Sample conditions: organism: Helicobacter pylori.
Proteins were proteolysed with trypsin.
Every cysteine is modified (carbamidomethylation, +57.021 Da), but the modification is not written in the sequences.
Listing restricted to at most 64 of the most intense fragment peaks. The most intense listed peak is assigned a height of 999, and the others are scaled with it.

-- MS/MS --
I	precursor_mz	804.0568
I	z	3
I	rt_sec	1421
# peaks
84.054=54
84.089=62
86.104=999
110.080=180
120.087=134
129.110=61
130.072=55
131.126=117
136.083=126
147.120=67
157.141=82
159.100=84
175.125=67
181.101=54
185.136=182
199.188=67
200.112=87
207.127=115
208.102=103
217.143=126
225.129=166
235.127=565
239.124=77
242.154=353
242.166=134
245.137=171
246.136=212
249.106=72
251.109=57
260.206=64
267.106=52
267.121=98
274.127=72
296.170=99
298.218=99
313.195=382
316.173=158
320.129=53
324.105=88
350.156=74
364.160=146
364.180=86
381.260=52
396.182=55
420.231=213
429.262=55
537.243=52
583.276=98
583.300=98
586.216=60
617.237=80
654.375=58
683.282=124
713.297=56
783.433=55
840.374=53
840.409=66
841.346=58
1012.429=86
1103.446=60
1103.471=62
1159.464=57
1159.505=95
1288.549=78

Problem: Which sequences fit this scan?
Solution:
1. IQAILMAFPHEFGDWAYCIK, very strong

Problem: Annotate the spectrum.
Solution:
260.206	y2
420.231	y3
583.300	y4
840.409	y6
1012.429	y8
1159.505	y9
1288.549	y10
713.297	y11++
242.154	b2
313.195	b3
225.129	b2-NH3
296.170	b3-NH3
298.218	internal AIL
316.173	internal LMA
320.129	internal FGD
350.156	internal MAF
364.160	internal PHE
429.262	internal AILM
683.282	internal PHEFGD

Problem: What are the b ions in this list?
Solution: b2 and b3.

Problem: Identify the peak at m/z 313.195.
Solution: At m/z 313.195 the ion is b3, which denotes the first 3 residues (IQA), charge 1+.